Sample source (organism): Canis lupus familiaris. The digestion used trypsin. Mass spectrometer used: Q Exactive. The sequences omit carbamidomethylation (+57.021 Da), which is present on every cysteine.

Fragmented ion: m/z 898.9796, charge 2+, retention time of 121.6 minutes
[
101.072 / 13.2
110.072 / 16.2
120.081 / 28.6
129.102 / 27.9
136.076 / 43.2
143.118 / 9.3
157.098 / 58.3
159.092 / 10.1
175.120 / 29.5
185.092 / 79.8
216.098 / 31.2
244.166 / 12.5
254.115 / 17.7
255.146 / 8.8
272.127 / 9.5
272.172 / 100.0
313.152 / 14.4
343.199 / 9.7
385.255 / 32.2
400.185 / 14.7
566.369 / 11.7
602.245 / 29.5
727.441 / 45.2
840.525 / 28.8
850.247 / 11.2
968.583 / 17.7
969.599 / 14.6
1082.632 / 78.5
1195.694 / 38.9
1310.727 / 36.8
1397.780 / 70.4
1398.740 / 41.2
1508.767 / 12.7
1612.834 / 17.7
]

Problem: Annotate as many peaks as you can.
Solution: 175.12: y1+ +R; 272.17: y2+ +P; 385.26: y3+ +L; 727.44: y6+ +TQL; 840.53: y7+ +I; 968.58: y8+ +Q; 1082.63: y9+ +N; 1195.69: y10+ +I; 1310.73: y11+ +D; 1397.78: y12+ +S; 1612.83: y14+ +SQ; 185.09: b2+ +SP; 272.13: b3+ +S; 400.19: b4+ +Q; 602.25: b6+ +SD; 255.15: y2-NH3+; 254.12: b3-H2O+; 1508.77: b14-NH3+; 157.10: a2+; 216.10: internal-SQ; 313.15: internal-PSQ; 343.20: internal-QIT; 101.07: imm. Q

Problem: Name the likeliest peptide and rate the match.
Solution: {"SPSQSDINQITQLLPR": 0.99}